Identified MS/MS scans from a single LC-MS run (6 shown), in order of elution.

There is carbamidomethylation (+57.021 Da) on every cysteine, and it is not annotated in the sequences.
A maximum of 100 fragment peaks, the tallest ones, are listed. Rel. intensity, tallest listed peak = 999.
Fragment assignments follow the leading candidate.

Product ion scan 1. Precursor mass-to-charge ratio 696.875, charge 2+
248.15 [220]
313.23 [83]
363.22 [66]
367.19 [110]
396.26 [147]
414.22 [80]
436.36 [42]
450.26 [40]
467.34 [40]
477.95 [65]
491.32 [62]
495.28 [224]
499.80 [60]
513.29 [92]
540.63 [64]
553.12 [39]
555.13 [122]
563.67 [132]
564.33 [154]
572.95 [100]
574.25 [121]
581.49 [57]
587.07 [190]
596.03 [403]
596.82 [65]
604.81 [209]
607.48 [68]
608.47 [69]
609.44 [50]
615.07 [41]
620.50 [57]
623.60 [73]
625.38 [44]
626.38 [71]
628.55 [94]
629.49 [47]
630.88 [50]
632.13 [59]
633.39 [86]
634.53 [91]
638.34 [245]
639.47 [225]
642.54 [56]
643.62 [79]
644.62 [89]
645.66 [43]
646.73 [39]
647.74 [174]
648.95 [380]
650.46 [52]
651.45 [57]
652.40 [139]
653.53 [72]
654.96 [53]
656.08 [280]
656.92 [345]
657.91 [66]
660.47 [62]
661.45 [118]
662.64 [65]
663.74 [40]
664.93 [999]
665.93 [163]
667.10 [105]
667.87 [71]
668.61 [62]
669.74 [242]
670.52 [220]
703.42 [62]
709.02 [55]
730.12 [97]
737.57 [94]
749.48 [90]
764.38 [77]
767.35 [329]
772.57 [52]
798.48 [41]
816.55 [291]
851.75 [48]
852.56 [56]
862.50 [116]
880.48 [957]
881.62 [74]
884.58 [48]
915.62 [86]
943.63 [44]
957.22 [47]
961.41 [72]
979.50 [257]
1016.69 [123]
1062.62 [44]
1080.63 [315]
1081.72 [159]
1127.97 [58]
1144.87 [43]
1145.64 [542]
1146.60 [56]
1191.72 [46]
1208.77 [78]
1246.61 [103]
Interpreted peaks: 248.15 y_2+ +TK, 363.22 y_3+ +D, 491.32 y_4+ +K, 638.34 y_5+ +M(+15.99), 767.35 y_6+ +E, 880.48 y_7+ +I, 979.50 y_8+ +V, 1080.63 y_9+ +T, 1208.77 y_10+ +Q, 604.81 y_10++, 661.45 y_11++ +L, 313.23 b_3+ +ALQ, 414.22 b_4+ +T, 513.29 b_5+ +V, 626.38 b_6+ +I, 1145.64 b_10+, 1246.61 b_11+ +T, 862.50 y_7-H2O+, 1062.62 y_9-H2O+, 596.03 y_10-H2O++, 396.26 b_4-H2O+, 495.28 b_5-H2O+, 608.47 b_6-H2O+, 881.62 y_7+ 13C, 1081.72 y_9+ 13C, 1146.60 b_10+ 13C
Best match: ALQTVIEM(+15.99)KDTK, probability 99%
Chemical formula: C59H105N15O21S | Order not fixed by the main ion series: none

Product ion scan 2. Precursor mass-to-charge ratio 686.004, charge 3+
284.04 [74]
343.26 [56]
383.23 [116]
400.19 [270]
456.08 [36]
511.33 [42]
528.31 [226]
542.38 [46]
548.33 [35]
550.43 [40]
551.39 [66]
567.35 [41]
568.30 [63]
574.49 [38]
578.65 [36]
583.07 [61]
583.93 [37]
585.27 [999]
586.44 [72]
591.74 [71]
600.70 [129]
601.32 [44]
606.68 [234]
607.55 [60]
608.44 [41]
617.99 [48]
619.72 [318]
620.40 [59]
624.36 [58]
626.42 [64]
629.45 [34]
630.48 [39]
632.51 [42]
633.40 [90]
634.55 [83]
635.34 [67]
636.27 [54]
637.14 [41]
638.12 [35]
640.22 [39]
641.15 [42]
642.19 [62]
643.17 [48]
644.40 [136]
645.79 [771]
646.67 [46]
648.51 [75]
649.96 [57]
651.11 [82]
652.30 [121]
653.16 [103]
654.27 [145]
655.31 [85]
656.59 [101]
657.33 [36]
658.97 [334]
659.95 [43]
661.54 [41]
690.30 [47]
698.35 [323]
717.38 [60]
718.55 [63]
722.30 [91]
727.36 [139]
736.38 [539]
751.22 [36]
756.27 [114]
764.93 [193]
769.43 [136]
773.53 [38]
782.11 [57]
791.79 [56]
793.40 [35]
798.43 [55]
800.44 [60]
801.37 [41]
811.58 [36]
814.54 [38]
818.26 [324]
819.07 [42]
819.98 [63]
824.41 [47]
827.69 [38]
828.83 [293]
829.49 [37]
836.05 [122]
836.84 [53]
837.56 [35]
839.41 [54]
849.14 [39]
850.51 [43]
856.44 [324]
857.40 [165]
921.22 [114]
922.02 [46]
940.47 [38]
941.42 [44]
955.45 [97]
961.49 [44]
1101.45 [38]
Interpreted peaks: 343.26 y_3+ +PAR, 400.19 y_4+ +G, 528.31 y_5+ +Q, 585.27 y_6+ +G, 698.35 y_7+ +L, 769.43 y_8+ +A, 856.44 y_9+ +S, 955.45 y_10+ +V, 619.72 y_13++ +PGE, 652.30 y_19+++, 690.30 b_6+, 818.26 b_7+ +Q, 1101.45 b_10+ +PGE, 600.70 b_11++ +V, 644.40 b_12++ +S, 736.38 b_14++ +AL, 764.93 b_15++ +G, 828.83 b_16++ +Q, 941.42 b_19++ +GPA, 383.23 y_4-NH3+, 839.41 y_9-NH3+, 727.36 b_14-H2O++, 756.27 b_15-NH3++ or b_15-H2O++, 586.44 y_6+ 13C, 819.07 b_7+ 13C
Best match: TDKDTEQPGEVSALGQGPAR, probability 99%
Chemical formula: C84H138N26O34 | Order not fixed by the main ion series: D2-E6, P8-E10, P18-A19

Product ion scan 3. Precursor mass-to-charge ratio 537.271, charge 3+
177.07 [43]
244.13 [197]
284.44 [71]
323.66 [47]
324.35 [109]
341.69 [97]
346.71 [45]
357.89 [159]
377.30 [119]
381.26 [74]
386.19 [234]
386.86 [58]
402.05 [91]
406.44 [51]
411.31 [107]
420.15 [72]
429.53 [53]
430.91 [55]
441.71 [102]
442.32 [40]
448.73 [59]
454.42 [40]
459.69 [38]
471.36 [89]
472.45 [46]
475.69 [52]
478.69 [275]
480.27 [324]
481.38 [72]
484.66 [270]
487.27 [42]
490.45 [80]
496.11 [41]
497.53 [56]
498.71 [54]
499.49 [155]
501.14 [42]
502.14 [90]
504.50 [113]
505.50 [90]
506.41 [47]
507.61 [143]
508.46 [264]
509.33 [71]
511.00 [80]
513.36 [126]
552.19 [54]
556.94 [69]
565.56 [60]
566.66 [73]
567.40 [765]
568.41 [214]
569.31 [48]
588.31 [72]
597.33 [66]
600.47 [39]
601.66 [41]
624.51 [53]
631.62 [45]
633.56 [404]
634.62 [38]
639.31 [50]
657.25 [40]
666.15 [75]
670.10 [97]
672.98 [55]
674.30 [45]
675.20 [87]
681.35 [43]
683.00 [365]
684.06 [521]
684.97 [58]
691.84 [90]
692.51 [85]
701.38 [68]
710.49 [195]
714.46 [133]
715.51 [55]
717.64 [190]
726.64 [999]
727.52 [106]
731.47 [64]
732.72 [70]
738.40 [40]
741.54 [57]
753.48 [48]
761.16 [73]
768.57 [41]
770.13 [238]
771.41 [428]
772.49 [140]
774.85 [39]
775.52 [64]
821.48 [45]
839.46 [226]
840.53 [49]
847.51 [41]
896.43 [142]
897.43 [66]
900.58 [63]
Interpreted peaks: 244.13 y_2+ +PK, 381.26 y_3+ +H, 480.27 y_4+ +V, 567.40 y_5+ +S, 714.46 y_6+ +F, 357.89 y_6++, 771.41 y_7+ +G, 386.19 y_7++, 900.58 y_8+ +E, 507.61 y_9++ +I, 633.56 y_11++ +HD, 683.00 y_12++ +V, 726.64 y_13++ +S, 484.66 y_13+++, 770.13 y_14++ +S, 597.33 b_6+, 710.49 b_7+ +I, 839.46 b_8+ +E, 896.43 b_9+ +G, 448.73 b_9++, 684.06 b_13++, 411.31 b_8-H2O++, 513.36 b_10-H2O++, 377.30 y_7-H2O++ or y_10+++, 481.38 y_4+ 13C, 568.41 y_5+ 13C, 715.51 y_6+ 13C, 772.49 y_7+ 13C, 840.53 b_8+ 13C, 897.43 b_9+ 13C
Best match: ASSVHDIEGFSVHPK, probability 99%
Chemical formula: C71H108N20O23 | Order not fixed by the main ion series: H5-D6, P14-K15

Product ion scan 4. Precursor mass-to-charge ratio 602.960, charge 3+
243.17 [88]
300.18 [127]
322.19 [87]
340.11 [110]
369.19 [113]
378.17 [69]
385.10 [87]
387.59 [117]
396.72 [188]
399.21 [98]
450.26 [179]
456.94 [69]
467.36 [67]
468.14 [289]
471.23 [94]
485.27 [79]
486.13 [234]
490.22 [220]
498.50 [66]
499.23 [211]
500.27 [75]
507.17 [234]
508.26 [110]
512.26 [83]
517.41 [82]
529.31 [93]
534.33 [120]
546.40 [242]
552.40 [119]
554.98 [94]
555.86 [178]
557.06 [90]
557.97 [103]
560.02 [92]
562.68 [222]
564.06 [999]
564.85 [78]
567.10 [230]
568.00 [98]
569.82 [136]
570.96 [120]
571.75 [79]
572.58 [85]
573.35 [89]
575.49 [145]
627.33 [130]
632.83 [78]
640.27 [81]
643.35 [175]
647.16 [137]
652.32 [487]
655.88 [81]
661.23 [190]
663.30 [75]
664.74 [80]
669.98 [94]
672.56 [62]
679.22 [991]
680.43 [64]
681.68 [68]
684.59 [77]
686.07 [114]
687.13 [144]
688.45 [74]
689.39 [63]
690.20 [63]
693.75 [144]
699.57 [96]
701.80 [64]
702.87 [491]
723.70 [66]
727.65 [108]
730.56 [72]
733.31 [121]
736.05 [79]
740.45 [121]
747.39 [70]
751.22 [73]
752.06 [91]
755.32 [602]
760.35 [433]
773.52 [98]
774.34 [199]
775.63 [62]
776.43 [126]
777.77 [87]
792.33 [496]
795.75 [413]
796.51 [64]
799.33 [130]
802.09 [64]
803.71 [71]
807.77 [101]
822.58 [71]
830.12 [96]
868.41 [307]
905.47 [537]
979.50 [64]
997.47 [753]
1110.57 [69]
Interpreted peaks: 322.19 y_2+ +M(+15.99)R, 450.26 y_3+ +Q, 507.17 y_4+ +G, 564.06 y_5+ +G, 679.22 y_6+ +D, 340.11 y_6++, 792.33 y_7+ +L, 652.32 y_11++, 702.87 y_12++ +T, 760.35 y_13++ +D, 795.75 y_14++ +A, 661.23 y_6-H2O+, 774.34 y_7-H2O+, 385.10 b_4-H2O+, 486.13 b_5-H2O+, 755.32 b_7-H2O+, 868.41 b_8-H2O+, 997.47 b_9-H2O+, 499.23 b_9-H2O++, 1110.57 b_10-H2O+, 555.86 b_10-H2O++
Best match: ESADTLRLELDGGQM(+15.99)R, probability 99%
Chemical formula: C72H123N23O29S | Order not fixed by the main ion series: E1-S2, L6-E9, M15-R16

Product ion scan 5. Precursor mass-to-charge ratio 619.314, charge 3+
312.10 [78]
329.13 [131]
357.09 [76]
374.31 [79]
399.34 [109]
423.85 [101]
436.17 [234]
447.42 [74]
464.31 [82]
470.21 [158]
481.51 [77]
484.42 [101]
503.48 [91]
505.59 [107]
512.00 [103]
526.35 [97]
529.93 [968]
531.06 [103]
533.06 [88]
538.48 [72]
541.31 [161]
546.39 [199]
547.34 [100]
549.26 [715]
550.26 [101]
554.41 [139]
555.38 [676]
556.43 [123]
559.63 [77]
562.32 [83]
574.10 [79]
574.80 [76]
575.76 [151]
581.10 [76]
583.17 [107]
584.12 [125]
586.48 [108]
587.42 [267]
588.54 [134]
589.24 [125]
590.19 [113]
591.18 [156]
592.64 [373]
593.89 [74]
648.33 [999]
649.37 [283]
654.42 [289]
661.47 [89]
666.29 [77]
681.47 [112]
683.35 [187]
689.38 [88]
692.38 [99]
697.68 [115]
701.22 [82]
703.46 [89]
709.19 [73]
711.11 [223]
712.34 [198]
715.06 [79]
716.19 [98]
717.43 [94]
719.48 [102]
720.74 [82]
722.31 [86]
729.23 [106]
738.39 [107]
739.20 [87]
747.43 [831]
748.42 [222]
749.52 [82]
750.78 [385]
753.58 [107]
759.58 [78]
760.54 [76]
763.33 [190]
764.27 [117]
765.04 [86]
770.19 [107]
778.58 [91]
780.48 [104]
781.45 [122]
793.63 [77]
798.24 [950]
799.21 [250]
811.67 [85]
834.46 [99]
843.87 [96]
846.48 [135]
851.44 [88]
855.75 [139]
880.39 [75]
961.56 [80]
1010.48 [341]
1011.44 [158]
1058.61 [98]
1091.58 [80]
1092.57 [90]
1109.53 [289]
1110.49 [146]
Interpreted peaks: 436.17 y_4+, 549.26 y_5+ +I, 648.33 y_6+ +V, 747.43 y_7+ +V, 374.31 y_7++, 846.48 y_8+ +V, 423.85 y_8++, 961.56 y_9+ +D, 481.51 y_9++, 1058.61 y_10+ +P, 529.93 y_10++, 587.42 y_11++ +D, 329.13 b_3+ +QSL, 683.35 b_6+ +PQE, 798.24 b_7+ +D, 1010.48 b_9+ +PD, 1109.53 b_10+ +V, 555.38 b_10++, 654.42 b_12++ +VV, 711.11 b_13++ +I, 312.10 b_3-NH3+, 666.29 b_6-NH3+, 759.58 b_14-H2O++, 550.26 y_5+ 13C, 649.37 y_6+ 13C, 748.42 y_7+ 13C, 799.21 b_7+ 13C, 1011.44 b_9+ 13C, 1110.49 b_10+ 13C
Best match: QSLPQEDPDVVVIDSSK, probability 99%
Chemical formula: C79H130N20O31 | Order not fixed by the main ion series: Q1-L3, P4-E6, D14-K17

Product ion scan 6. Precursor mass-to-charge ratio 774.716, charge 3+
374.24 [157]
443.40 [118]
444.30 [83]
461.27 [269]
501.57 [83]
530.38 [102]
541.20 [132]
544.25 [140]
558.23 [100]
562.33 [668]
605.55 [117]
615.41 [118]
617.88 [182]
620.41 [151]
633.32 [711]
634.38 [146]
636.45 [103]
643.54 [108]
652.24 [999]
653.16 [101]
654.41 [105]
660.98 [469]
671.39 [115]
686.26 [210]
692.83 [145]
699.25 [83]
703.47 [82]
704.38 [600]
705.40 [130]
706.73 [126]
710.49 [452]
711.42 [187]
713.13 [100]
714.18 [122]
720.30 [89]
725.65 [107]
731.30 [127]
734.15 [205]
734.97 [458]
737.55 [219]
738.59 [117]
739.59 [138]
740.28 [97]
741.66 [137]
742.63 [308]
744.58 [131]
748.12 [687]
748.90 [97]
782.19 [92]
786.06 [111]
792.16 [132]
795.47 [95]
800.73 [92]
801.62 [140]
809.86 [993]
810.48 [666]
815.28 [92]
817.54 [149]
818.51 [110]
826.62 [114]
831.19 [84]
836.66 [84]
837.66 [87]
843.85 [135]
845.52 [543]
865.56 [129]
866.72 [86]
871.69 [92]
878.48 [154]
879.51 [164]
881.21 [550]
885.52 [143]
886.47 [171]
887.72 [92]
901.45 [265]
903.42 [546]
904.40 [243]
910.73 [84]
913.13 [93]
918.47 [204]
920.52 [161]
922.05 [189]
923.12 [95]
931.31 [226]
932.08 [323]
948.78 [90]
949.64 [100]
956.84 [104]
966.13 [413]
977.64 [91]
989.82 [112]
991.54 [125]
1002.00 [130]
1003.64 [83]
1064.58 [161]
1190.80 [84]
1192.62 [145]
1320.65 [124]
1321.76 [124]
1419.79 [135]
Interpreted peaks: 374.24 y_3+ +AQR, 461.27 y_4+ +S, 562.33 y_5+ +T, 633.32 y_6+ +A, 704.38 y_7+ +A, 903.42 y_9+ +QA, 826.62 y_15++, 558.23 b_6+, 671.39 b_7+ +L, 901.45 b_9+ +TE, 1064.58 b_10+ +Y, 1192.62 b_11+ +Q, 1320.65 b_12+ +Q, 660.98 b_12++, 710.49 b_13++ +V, 809.86 b_15++ +QA, 845.52 b_16++ +A, 881.21 b_17++ +A, 544.25 y_5-H2O+, 886.47 y_9-NH3+, 541.20 b_6-NH3+, 966.13 b_19-H2O++, 634.38 y_6+ 13C, 705.40 y_7+ 13C, 904.40 y_9+ 13C, 1321.76 b_12+ 13C
Best match: IGSEGNLTEYQQVQAAATSAQR, probability 99%
Chemical formula: C96H156N30O37 | Order not fixed by the main ion series: I1-N6, T8-E9, Q14-A15, A20-R22

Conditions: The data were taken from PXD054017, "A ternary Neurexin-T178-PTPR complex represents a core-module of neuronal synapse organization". Organisms in this study: Mus musculus and Rattus norvegicus. Sample details: material: brain membrane fraction; treatment: affinity purification with anti-TAFA1; method: Orbitrap Elite, CID top10. The protease used was trypsin. For these spectra the fragmentation method was CID. Fragment masses are of low resolution, good to about 0.5 m/z.